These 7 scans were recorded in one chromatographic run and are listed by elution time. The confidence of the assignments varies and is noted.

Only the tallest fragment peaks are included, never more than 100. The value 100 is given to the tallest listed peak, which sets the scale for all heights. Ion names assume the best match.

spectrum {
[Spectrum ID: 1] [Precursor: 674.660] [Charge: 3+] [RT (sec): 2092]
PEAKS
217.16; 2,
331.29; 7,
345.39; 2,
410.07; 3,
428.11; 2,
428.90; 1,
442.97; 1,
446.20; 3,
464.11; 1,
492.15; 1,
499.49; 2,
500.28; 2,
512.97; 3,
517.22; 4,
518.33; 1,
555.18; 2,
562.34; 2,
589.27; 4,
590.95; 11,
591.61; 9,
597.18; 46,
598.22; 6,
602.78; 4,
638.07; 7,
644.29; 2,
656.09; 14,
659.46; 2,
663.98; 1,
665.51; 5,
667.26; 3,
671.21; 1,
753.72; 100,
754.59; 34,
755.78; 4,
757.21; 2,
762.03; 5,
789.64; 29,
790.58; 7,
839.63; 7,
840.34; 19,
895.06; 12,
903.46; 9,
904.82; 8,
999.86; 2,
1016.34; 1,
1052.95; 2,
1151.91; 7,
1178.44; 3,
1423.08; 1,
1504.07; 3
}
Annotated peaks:
m/z 217.16: b2
m/z 446.20: b4
m/z 517.22: b5
m/z 518.33: b5 13C
m/z 602.78: y16+++
m/z 753.72: y13++
m/z 762.03: b14++
m/z 839.63: y15++
m/z 903.46: y16++
m/z 1178.44: b11
Best hit: SEQTAPEQHIGESKSHTR (prob. 0.90)
Theoretical neutral mass: 2020.9562 Da
Share of listed intensity explained: 34%
Bonds covered: 6 of 17
Neutral mass: 2020.958 Da
Residues whose order the peaks leave open: S1-E2, P6-G11, E12-K14, S15-R18

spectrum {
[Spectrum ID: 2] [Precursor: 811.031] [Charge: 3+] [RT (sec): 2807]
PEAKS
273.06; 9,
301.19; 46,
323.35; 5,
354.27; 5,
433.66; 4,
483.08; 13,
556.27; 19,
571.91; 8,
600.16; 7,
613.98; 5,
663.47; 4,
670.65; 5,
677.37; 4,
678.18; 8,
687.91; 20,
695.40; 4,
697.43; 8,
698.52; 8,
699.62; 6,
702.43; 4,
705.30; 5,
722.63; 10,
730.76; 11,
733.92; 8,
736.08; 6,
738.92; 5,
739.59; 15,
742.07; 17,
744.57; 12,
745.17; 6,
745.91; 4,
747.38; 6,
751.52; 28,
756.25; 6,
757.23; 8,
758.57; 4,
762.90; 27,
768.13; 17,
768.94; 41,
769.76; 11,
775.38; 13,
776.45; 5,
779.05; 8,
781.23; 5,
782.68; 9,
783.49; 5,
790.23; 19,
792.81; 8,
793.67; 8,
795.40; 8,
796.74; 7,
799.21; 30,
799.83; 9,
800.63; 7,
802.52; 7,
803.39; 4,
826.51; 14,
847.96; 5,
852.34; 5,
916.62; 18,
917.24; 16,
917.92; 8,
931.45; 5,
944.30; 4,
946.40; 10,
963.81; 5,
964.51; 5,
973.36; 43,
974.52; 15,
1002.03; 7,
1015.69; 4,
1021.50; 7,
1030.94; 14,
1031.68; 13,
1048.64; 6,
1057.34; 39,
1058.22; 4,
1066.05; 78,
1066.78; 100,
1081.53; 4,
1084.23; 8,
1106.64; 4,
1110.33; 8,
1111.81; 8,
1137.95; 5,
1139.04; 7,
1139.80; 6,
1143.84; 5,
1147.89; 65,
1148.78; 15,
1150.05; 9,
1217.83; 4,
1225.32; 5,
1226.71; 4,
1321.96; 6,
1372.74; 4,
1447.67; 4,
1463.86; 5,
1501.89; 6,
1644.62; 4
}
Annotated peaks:
m/z 273.06: a2
m/z 301.19: b2
m/z 354.27: b3-H2O
m/z 739.59: y5
m/z 742.07: y11-H2O++
m/z 826.51: y6
m/z 916.62: y14++
m/z 931.45: b8
m/z 946.40: y7-NH3
m/z 973.36: y15++
m/z 1030.94: y16++
m/z 1066.05: y17++
m/z 1147.89: y18++
m/z 1372.74: y10
Best hit: HYADISEDQFDFHSYC(cam)LRK (prob. 0.99)
Theoretical neutral mass: 2430.0699 Da
Share of listed intensity explained: 29%
Bonds covered: 9 of 18
Neutral mass: 2430.071 Da
Residues whose order the peaks leave open: S6-D8, F10-H13, Y15-K19

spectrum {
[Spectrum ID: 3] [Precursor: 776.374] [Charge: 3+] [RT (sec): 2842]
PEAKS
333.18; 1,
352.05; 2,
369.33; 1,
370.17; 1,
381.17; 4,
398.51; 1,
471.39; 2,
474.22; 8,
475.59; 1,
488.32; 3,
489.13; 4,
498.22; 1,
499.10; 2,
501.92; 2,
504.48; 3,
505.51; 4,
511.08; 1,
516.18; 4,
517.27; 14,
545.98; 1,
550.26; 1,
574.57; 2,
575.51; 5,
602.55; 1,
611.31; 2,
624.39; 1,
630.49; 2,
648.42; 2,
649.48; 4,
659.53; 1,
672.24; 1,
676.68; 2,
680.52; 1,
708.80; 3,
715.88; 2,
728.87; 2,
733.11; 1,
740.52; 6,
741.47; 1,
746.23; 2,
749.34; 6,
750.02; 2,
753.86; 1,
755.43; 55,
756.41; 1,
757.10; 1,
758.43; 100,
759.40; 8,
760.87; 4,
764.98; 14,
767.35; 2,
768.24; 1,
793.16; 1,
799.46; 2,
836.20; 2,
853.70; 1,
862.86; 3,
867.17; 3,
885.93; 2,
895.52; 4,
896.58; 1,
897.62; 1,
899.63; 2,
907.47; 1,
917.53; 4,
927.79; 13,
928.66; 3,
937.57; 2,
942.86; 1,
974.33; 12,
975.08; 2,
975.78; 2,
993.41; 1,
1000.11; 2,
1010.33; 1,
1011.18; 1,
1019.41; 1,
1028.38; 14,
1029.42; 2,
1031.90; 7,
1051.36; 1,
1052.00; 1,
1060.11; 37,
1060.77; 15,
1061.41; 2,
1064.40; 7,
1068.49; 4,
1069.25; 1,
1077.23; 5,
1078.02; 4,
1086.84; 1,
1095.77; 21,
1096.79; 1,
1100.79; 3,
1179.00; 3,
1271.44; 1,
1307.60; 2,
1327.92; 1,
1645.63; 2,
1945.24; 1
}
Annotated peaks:
m/z 381.17: b4
m/z 474.22: y4
m/z 575.51: y10++
m/z 867.17: y17++
m/z 917.53: y18++
m/z 927.79: b19++
m/z 974.33: y19++
m/z 1060.11: y21++
m/z 1077.23: b22++
m/z 1095.77: y22++
Best hit: HAGDLTAAAALADEARGM(ox)DLADR (prob. 0.99)
Theoretical neutral mass: 2326.0972 Da
Share of listed intensity explained: 22%
Bonds covered: 8 of 22
Neutral mass: 2326.100 Da
Residues whose order the peaks leave open: G3-D4, A7-D13, E14-D19, L20-D22

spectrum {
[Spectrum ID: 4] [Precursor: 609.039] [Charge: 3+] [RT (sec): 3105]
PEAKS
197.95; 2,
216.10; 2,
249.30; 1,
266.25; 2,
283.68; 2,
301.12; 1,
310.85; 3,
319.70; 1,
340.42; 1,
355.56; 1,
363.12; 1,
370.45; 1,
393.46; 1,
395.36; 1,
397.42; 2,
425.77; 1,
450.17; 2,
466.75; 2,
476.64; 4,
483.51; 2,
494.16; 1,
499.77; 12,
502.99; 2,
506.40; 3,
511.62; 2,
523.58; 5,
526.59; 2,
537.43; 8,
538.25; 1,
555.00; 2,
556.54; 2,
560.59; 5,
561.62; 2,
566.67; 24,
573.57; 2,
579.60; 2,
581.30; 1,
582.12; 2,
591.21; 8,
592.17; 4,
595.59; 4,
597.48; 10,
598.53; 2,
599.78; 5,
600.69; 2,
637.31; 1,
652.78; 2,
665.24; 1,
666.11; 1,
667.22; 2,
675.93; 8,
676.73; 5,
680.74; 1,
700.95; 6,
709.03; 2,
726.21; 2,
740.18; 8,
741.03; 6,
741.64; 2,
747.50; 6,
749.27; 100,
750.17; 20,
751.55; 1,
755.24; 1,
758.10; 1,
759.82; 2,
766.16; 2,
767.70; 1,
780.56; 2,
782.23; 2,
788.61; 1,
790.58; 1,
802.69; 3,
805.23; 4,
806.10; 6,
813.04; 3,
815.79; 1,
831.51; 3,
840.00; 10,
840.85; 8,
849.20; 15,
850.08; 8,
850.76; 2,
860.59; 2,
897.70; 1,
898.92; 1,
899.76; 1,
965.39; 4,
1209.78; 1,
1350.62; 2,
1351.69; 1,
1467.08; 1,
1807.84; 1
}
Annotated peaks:
m/z 197.95: b3-H2O
m/z 499.77: y13+++
m/z 523.58: y9++
m/z 537.43: y14+++
m/z 566.67: y15+++
m/z 740.18: y13-H2O++
m/z 747.50: y6
m/z 749.27: y13++
m/z 840.00: b16++ or y15-H2O++
m/z 849.20: y15++
m/z 965.39: b10
Best hit: GASLPPKEANLFKLIVK (prob. 0.99)
Theoretical neutral mass: 1824.0873 Da
Share of listed intensity explained: 47%
Bonds covered: 6 of 16
Neutral mass: 1824.095 Da
Residues whose order the peaks leave open: G1-A2, P5-E8, A9-N10, F12-K17

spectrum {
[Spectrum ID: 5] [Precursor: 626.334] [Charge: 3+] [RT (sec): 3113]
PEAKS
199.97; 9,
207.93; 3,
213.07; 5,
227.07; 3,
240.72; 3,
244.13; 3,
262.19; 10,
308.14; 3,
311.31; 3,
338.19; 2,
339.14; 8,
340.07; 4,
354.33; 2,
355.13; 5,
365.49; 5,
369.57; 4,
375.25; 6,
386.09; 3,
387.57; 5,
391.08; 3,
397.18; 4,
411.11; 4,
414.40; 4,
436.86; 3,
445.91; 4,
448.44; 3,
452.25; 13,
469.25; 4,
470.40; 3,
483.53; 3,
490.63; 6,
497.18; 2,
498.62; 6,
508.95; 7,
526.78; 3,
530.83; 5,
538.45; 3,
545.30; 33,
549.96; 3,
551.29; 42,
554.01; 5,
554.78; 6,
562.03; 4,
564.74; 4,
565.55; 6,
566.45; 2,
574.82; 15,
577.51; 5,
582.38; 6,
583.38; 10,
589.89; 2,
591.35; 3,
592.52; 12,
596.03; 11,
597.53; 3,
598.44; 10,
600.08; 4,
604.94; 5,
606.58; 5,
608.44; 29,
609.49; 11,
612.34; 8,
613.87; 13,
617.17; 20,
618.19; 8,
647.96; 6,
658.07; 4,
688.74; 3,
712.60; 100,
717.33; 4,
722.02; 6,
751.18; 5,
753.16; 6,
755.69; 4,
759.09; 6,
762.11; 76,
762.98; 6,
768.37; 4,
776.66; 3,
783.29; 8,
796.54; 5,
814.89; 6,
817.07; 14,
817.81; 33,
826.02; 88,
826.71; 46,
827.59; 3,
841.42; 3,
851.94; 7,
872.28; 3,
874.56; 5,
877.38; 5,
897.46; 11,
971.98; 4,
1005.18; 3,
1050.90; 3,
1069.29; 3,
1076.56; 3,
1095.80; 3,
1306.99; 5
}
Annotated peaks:
m/z 227.07: b2
m/z 355.13: b3
m/z 551.29: y14+++
m/z 583.38: b5 or y10++
m/z 647.96: y11++
m/z 712.60: y12++
m/z 762.11: y13++
m/z 817.07: y14-H2O++
m/z 826.02: y14++
Best hit: LIQVEEPMAEASKYLR (prob. 0.90)
Theoretical neutral mass: 1875.9764 Da
Share of listed intensity explained: 36%
Bonds covered: 4 of 15
Neutral mass: 1875.980 Da
Residues whose order the peaks leave open: E6-R16

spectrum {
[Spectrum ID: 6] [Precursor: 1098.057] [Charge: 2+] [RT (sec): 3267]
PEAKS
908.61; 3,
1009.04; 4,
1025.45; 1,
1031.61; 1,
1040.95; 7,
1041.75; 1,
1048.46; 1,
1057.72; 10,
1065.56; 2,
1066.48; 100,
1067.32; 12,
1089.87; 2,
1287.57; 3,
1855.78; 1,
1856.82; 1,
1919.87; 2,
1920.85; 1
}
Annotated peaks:
m/z 908.61: y8
m/z 1040.95: y18++
m/z 1287.57: b11
m/z 1919.87: b17
m/z 1920.85: b17 13C
Best hit: DLSLLQAQM(ox)RDLSGFVETR (prob. 0.60)
Neutral mass: 2194.099 Da

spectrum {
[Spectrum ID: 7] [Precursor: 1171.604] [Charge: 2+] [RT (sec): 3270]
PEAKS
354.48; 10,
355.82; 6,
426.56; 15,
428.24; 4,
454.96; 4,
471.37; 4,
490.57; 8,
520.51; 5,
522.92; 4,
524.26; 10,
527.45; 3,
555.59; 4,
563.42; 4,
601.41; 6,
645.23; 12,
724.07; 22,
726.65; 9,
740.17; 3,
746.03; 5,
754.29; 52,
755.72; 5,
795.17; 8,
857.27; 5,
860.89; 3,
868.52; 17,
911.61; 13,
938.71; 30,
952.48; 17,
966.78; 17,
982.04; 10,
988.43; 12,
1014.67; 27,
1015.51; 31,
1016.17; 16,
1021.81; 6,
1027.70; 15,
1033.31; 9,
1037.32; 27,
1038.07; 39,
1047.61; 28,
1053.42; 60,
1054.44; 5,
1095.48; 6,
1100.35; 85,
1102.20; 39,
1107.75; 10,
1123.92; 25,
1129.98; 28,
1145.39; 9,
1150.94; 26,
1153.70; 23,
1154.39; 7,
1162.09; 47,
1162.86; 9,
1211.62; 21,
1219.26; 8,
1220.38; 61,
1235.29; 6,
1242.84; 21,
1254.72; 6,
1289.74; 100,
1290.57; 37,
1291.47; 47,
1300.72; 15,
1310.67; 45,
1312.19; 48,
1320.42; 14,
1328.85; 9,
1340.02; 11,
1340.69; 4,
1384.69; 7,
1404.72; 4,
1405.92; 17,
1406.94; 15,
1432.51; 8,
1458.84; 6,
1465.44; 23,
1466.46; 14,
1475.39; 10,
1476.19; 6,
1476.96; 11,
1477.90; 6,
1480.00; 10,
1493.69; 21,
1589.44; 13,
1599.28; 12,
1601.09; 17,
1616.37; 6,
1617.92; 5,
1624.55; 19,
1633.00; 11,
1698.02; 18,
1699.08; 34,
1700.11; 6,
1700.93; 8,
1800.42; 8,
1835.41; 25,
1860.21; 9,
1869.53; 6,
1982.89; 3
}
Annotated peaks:
m/z 527.45: b4
m/z 645.23: y5
m/z 754.29: b6
m/z 795.17: y14++
m/z 938.71: b8
m/z 982.04: y17++
m/z 1014.67: y9
m/z 1053.42: b9
m/z 1054.44: b9 13C
m/z 1153.70: a10
m/z 1289.74: y11
m/z 1290.57: y11 13C
m/z 1310.67: b11-H2O
m/z 1328.85: b11
m/z 1404.72: y12
m/z 1458.84: y13-NH3
m/z 1698.02: b15
Best hit: HIEFQVLADKFGNVVHFGER (prob. 0.98)
Theoretical neutral mass: 2341.1967 Da
Share of listed intensity explained: 26%
Bonds covered: 7 of 19
Neutral mass: 2341.193 Da
Residues whose order the peaks leave open: H1-E3, Q5-V6, L7-A8, K10-F11, G12-V15, H16-R20

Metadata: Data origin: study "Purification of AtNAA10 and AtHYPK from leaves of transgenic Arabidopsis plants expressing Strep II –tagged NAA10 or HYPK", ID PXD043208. organism=Arabidopsis thaliana. Conditions of this sample: material: leaf; time: 6 weeks after germination; medium: soil, short-day; extract: Strep-Tactin XT affinity pull-down eluate. enzyme=trypsin. The fragmentation method was CID, and the measurements were made on Q Exactive HF. Fragment masses are of low resolution, good to about 0.5 m/z.